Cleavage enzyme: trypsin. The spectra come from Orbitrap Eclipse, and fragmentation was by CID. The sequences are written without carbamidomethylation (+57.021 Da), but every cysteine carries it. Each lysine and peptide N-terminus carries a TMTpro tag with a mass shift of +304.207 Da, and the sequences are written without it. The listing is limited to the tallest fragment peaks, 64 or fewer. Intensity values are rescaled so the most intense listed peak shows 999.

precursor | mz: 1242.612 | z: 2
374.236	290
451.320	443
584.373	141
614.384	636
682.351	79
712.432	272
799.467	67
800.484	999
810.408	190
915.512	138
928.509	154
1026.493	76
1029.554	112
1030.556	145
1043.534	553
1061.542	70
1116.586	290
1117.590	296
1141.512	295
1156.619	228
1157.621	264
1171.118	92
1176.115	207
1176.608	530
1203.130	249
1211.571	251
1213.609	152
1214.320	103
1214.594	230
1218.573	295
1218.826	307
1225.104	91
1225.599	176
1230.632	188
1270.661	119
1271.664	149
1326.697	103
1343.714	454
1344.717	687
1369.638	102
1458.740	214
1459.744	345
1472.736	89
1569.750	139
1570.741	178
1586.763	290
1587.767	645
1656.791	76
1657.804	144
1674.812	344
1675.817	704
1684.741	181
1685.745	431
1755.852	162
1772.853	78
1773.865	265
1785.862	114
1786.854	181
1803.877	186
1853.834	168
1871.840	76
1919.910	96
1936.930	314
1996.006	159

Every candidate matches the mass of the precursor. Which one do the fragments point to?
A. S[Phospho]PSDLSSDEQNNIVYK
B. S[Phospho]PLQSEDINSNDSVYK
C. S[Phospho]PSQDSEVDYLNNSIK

B - S[Phospho]PLQSEDINSNDSVYK.

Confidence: 99%
Peaks accounted for: 800.484 -> y4, 1344.717 -> y9+i, 614.384 -> y2, 1043.534 -> b7-H3PO4, 1343.714 -> y9, 451.320 -> y1, 1459.744 -> y10+i, 1674.812 -> y12, 1117.590 -> y7+i, 1141.512 -> b7, 1586.763 -> b12-H3PO4, 1116.586 -> y7, 712.432 -> b4-H3PO4, 1157.621 -> b8-H3PO4+i, 1156.619 -> b8-H3PO4, 1458.740 -> y10, 810.408 -> b4, 1230.632 -> y8, 1684.741 -> b12, 1786.854 -> y13-NH3+i, 928.509 -> b6-H3PO4, 1213.609 -> y8-NH3, 1271.664 -> b9-H3PO4+i, 1030.556 -> y6+i, 1657.804 -> y12-H2O+i, 584.373 -> b3-H3PO4, 915.512 -> y5, 1270.661 -> b9-H3PO4, 1785.862 -> y13-NH3, 1029.554 -> y6, 1326.697 -> y9-NH3, 682.351 -> b3, 1772.853 -> b14-H3PO4, 1026.493 -> b6, 1656.791 -> y12-H2O, 799.467 -> b5-H3PO4